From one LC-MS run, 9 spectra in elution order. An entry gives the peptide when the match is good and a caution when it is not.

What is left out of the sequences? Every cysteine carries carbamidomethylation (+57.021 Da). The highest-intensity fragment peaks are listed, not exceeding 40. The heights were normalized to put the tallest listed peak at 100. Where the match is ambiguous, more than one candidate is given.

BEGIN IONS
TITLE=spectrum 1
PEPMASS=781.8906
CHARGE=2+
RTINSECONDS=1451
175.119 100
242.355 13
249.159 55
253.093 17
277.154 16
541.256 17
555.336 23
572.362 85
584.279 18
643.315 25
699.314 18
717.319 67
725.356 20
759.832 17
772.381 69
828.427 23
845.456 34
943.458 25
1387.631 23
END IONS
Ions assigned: y1 +R (175.119) | y4 +QIR (572.362) | y7 +ASD (845.456) | y11^2+ (643.315) | b2 +IY (277.154) | b6 (717.319) | y4-17 (555.336) | y7-17 (828.427) | y8-17 (943.458) | b5-18 (584.279) | b6-18 (699.314) | a2 (249.159) | prec-18^2+ (772.381) | int(HD) (253.093)
Match: IYTSHDASDQIRR picked at isotope +1, highly likely, 90%
Formula: C65H104N22O23 | Residues the ladder does not order: I1-Y2, T3-D6, A7-D9, Q10-R12

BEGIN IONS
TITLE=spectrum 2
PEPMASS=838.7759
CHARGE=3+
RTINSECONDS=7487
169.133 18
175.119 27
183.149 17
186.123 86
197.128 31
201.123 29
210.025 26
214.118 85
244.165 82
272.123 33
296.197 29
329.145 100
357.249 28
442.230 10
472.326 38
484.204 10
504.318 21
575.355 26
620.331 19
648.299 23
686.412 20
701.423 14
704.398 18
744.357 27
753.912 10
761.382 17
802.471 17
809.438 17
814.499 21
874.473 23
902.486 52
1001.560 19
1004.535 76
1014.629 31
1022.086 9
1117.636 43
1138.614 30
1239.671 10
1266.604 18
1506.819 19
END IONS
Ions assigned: y2 +PK (244.165) | y3 +L (357.249) | y4 +F (504.318) | y5 +A (575.355) | y9 (1004.535) | y10 +I (1117.636)
Match: QKFMQFSLDTGIISDNIAFLPK picked at isotope +1, highly likely, 90%
Formula: C116H181N27O33S | From protein: Lipocalin (LIPO, B5XCL8) | Location: 153-174 | Residues the ladder does not order: Q1-I12, S14-I17, P21-K22

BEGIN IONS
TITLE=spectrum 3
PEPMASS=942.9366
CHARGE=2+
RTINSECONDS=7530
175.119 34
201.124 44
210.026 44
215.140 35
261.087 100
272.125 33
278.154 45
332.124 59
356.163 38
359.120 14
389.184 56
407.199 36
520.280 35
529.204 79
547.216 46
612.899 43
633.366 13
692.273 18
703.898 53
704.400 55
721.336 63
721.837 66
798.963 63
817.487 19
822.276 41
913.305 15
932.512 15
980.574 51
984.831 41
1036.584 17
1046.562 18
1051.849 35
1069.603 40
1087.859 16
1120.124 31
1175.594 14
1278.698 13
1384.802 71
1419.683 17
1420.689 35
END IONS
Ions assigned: y2 +MK (278.154) | y3 +E (407.199) | y4 +I (520.280) | y5 +L (633.366) | y6 +A (704.400) | y7 +I (817.487) | y8 +D (932.512) | y9 +N (1046.562) | y10 +E (1175.594) | b2 +YN[-17.0265] (261.087) | b3 +A (332.124) | b5 +NT (547.216) | y3-18 (389.184) | b5-18 (529.204) | b6-18 (692.273) | int(END) (359.120)
Match: YN[-17.0265]ANTYENDIALIEMK, more likely than not, 70% / something else, less likely, 30%

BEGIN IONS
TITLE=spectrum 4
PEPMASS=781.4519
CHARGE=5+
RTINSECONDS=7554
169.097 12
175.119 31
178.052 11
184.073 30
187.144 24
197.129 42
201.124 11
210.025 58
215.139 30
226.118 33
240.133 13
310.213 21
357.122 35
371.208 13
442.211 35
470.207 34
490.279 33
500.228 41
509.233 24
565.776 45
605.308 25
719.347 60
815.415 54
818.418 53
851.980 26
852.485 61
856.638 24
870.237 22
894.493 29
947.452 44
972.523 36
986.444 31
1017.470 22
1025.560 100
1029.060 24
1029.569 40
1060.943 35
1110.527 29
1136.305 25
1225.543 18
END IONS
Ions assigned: y1 +R (175.119) | y9 (1025.560) | y18^2+ (972.523) | y19^2+ +L (1029.060) | b2 +LT (215.139) | b2-18 (197.129) | b3-18 (310.213) | a2 (187.144) | int(GPA) (226.118) | y19^2+ isotope (1029.569)
Match: LTIPAPQGPAKLISITNKLFEVTSAGVKPIPSLVEDR picked at isotope +3, about even, 55% / something else, about even, 45%

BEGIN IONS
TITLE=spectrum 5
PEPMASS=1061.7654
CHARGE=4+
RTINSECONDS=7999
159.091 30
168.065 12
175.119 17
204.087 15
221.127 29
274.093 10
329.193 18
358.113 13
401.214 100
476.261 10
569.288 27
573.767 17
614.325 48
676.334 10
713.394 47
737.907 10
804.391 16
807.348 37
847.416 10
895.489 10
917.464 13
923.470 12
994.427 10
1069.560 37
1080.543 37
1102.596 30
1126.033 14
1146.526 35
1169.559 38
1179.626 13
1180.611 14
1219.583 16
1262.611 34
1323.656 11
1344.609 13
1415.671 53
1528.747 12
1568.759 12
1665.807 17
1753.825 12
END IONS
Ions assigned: y1 +R (175.119) | y3 +PE (401.214) | y5 +NV (614.325) | y6 +V (713.394) | y9 +NEI (1069.560) | y11 +CD (1344.609) | y12 +A (1415.671) | y13 +I (1528.747) | y14 +H (1665.807) | y20^2+ (1126.033) | y21^2+ +S (1169.559) | y23^2+ +SV (1262.611) | b7-18 (807.348) | a2 (221.127) | imm. W (159.091)
Match: TFSWTMAPSVLGDLNVSVSAEAVQSHIACDNEIVNVPER picked at isotope +1, about even, 60% / TFSWTMAPSVLGDLN[+0.9840]VSVSAEAVQSHIACDNEIVNVPER, less likely, 30%
The extra dalton could be deamidation or an isotope peak.

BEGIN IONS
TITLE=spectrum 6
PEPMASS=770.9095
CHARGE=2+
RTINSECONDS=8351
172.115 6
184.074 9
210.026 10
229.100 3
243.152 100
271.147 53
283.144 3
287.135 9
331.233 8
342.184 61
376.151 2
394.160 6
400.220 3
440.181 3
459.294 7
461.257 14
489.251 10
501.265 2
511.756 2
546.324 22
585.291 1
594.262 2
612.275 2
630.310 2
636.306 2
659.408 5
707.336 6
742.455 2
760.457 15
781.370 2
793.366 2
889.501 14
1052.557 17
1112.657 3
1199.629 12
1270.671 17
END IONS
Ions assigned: y3 +AIK (331.233) | y4 +Q (459.294) | y5 +S (546.324) | y6 +I (659.408) | y7 +T (760.457) | y8 +E (889.501) | y9 +Y (1052.557) | y10 +F (1199.629) | y11 +A (1270.671) | b2 +[+26.0157]-LM (271.147) | b3 +A (342.184) | b4 +F (489.251) | b6 +YE (781.370) | y7-18 (742.455) | a2 (243.152) | a4 (461.257) | int(SQA) (287.135) | int(YET-18) (376.151) | int(YET) (394.160) | int(ISQA) (400.220) | int(FYE) (440.181)
Match: [+26.0157]-LMAFYETISQAIK, highly likely, 85% / something else, less likely, 15%
From protein: Apolipoprotein A-I (APOA1, B5XBH3) | Location: 249-261 | Residues the ladder does not order: L1-M2, A11-K13

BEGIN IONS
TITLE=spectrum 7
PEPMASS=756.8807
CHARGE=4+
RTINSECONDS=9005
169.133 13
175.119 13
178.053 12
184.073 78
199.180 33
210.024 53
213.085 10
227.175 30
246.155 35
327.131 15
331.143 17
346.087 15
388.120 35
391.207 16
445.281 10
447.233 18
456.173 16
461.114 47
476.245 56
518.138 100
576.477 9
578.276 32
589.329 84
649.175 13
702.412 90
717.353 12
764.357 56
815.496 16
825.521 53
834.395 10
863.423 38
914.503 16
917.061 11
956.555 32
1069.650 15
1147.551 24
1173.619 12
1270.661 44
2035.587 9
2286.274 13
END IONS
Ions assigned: y1 +R (175.119) | y2 +A (246.155) | y4 +TE (476.245) | y5 +L (589.329) | y6 +L (702.412) | y7 +L (815.496) | y10 +DNE (1173.619) | y11 +P (1270.661) | b11 (1147.551) | int(PDN) (327.131) | int(LCG) (331.143) | int(PDNE) (456.173)
Match: IGLSELFDSANLCGLYPDNELLLTEAR picked at isotope +1, highly likely, 90%
Formula: C133H211N33O45S | From protein: Plasma protease C1 inhibitor isoform X1 (LOC106609962, A0ABM3F5N5) | Location: 530-556 | Residues the ladder does not order: I1-N11, L12-Y16, D18-E20, T24-E25

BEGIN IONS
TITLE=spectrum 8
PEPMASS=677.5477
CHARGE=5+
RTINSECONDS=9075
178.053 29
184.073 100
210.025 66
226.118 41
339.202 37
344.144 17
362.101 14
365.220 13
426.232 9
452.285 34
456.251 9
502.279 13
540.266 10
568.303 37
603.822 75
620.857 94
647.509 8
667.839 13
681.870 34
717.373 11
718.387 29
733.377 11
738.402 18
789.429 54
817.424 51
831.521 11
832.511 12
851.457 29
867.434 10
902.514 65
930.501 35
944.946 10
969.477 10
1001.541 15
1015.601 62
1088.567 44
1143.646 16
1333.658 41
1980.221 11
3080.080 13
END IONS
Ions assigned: y3 +AFK (365.220) | y4 +H (502.279) | y7 +SDL (817.424) | y8 +L (930.501) | y9 +A (1001.541) | y10 +S (1088.567) | y13 +GGM (1333.658) | b9 (851.457) | b9^2+ (426.232) | b12^2+ +IGN (568.303) | b13^2+ +A (603.822) | b15^2+ +VG (681.870) | b16^2+ +L (738.402) | y18-18^2+ (944.946) | int(DDL) (344.144) | int(MDD) (362.101)
Match: KHGGVIMGAIGNAVGLMDDLVGGMSALSDLHAFK picked at isotope +2, highly likely, 90%
Formula: C147H241N41O44S3 | From protein: Hemoglobin subunit alpha (HBA, C0H8L6) | Location: 59-92 | Residues the ladder does not order: K1-A9, I10-N12, V14-G15, M17-V21, G22-M24, S28-L30, A32-K34

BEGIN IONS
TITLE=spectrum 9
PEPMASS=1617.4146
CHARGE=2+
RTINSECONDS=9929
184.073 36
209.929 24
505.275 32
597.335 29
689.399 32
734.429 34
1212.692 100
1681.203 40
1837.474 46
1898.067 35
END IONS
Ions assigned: y5 (505.275) | y7 +AL (689.399) | y12 (1212.692) | y19 (1898.067)
Match: SLILVGLAQNLPDSTLGDLVPLIAEALAMGVK picked at isotope +2, less likely, 30% / SLILVGLAQN[+0.9840]LPDSTLGDLVPLIAEALAMGVK picked at isotope +1, less likely, 25% / something else, about even, 45%
The extra dalton could be deamidation or an isotope peak.

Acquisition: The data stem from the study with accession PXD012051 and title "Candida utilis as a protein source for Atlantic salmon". In terms of species, the sample is from Salmo salar. Conditions of this sample: material: blood plasma. Peptides were produced with trypsin as the protease. Instrument = Q Exactive.